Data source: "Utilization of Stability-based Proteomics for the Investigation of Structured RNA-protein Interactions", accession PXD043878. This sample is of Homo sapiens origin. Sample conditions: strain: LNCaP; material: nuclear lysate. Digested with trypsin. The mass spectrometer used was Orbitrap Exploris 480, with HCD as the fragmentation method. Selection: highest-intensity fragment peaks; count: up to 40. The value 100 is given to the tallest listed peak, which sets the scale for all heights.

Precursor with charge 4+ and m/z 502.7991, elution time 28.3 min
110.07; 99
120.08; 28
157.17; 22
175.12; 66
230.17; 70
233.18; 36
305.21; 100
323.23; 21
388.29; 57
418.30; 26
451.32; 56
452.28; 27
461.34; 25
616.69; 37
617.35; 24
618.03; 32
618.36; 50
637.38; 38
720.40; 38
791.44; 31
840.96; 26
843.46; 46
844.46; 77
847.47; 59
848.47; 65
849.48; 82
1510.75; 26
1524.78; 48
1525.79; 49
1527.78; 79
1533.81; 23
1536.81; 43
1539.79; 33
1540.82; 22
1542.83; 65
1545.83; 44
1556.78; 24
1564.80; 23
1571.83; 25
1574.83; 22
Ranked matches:
1. (tmtpro)-FREAMK(tmtpro)GEK(tmtpro) - 90%
PTMs: a TMTpro tag on the N-terminus, a TMTpro tag on K6 and a TMTpro tag on K9; Chemical formula: C71[13C]21H153N17[15N]6O23S; Monoisotopic mass: 2007.1757 Da; Precursor mass error: -4.2 ppm; From protein: Nuclear transcription factor Y subunit beta (NFYB, P25208); Organism: Homo sapiens; Measured neutral mass: 2007.167 Da; Stretches of unproven order: R2-K6, G7-E8
Assignments: 120.08 [imm. F]; 305.21 [cleaved tag]; 451.32 [y1]; 452.28 [b1]; 637.38 [y3]; 720.40 [b3-NH3]; 791.44 [b4-NH3]; 1540.82 [b8-NH3]